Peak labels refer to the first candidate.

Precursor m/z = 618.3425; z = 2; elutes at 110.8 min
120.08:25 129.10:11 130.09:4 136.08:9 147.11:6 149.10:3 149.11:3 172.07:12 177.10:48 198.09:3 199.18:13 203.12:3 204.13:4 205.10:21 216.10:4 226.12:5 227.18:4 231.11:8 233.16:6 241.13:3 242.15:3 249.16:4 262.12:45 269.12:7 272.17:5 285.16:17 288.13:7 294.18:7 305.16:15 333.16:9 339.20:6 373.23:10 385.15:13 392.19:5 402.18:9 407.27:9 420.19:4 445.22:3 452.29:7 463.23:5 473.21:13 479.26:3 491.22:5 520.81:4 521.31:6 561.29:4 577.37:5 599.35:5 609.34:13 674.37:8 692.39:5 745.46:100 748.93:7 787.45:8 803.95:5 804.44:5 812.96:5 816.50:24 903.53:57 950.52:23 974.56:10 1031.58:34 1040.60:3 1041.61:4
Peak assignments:
y1: 147.11
y2: 294.18
y3: 407.27
y5: 577.37
y7: 745.46
y7 2+: 373.23
y8: 816.50
y9: 903.53
y10: 974.56
y11: 1031.58
b2: 205.10
b3: 262.12
b4: 333.16
b5: 420.19
b6: 491.22
y1-H2O: 129.10
y1-NH3: 130.09
b5-H2O: 402.18
b6-H2O: 473.21
a2: 177.10
a4: 305.16
a5: 392.19
a6: 463.23
precursor-H2O 2+: 609.34
internal GAS-H2O: 198.09
internal LL-CO: 199.18
internal GAS: 216.10
internal PAG: 226.12
internal LL: 227.18
internal AGL: 242.15
internal PAGL: 339.20
internal PAGLL: 452.29
internal PAGLLF: 599.35
F immonium: 120.08
Best hit: GFGASAPAGLLFK
Certainty: 0.99
Other possibilities: -
Elemental formula: C59H90N14O15 | Error: -0.5 ppm | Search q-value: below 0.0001 | Protein match: Transketolase (tkt, A0ABV1DCG3) | Protein positions: 632-644 | Species: Enterocloster hominis | Precursor neutral mass: 1234.670 Da | Residues the ladder does not order: G1-F2, P7-A8, G9-L10

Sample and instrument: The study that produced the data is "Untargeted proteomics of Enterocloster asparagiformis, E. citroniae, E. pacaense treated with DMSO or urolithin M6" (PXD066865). Sample conditions: material: cell lysate; treatment: vehicle (DMSO); time: 4 h. The digesting enzyme was trypsin. The experiment used Orbitrap Fusion as its mass spectrometer.